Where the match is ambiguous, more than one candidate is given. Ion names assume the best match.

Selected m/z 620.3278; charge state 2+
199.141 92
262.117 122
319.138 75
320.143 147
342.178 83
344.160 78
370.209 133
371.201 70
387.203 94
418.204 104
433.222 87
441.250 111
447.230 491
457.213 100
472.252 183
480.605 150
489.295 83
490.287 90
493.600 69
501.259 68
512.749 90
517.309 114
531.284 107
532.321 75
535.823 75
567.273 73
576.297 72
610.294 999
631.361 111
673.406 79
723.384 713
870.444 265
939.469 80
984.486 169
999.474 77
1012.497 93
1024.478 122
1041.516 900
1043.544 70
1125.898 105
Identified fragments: 447.230 y4, 610.294 y5 +Y, 723.384 y6 +L, 870.444 y7 +F, 984.486 y8 +N, 1041.516 y9 +G, 199.141 b2 +VV, 370.209 b4 +GN, 1024.478 y9-NH3, 512.749 y9-NH3^2, 262.117 int(NF), 319.138 int(GNF), 418.204 int(VGNF)
Plausible peptides:
#1 VVGNFLYASNR: very strong, 99%
PTMs: none
Molecular formula: C56H86N16O16
Calculated monoisotopic mass: 1238.6408 Da
Error: +0.2 ppm
Share of listed intensity explained: 63%
Bonds covered: 6 of 10
Protein match: 6-phosphogluconolactonase (CHGG_09577, Q2GR27)
Protein positions: 247-257
Measured neutral mass: 1238.641 Da
Order not fixed by the main ion series: A8-R11

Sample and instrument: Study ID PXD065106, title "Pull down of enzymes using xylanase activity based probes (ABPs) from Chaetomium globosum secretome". organism=Chaetomium globosum. The sample: material: secretome; medium: Mandels medium with 10 g/L arabinoxylan; extract: streptavidin bead pull-down, tryptic digest. Protease: trypsin. The instrument was timsTOF HT.